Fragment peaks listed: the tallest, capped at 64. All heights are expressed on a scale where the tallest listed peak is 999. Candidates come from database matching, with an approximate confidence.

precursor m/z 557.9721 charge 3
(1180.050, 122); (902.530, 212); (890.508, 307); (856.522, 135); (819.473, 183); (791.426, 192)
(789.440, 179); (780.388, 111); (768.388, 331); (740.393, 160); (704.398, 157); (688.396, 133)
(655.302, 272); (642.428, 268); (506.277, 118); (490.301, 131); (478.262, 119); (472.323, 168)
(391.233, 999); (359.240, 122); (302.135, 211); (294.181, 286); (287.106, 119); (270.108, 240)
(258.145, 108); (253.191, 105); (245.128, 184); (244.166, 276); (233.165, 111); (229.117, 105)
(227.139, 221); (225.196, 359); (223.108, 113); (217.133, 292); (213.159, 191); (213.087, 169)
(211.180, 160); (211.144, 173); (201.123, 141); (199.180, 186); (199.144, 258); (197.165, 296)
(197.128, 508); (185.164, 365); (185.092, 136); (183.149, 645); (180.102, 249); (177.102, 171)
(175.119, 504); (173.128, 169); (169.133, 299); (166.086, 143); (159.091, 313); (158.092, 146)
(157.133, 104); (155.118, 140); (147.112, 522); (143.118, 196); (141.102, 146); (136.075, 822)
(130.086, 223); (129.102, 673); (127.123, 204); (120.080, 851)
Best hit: [Delta:H(2)C(2)]-KAQDEGLLSDVVPFK (confidence 0.70); else anything else (confidence 0.30)
Measured neutral mass: 1670.894 Da
Peak annotations: 120.080 is immonium F, 127.123 is a1, 129.102 is y1-H2O, 130.086 is y1-NH3, 147.112 is y1, 155.118 is b1, 294.181 is y2, 302.135 is int(SDV), 391.233 is y3, 490.301 is y4, 655.302 is b6, 704.398 is y6, 740.393 is a7, 768.388 is b7, 791.426 is y7

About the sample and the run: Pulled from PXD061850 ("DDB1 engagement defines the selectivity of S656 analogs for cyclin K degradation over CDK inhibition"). Taxon: Homo sapiens. Experimental condition: strain: OCI-AML5; material: cells. The enzyme used for digestion was trypsin. The spectra come from Q Exactive HF, and fragmentation was by HCD.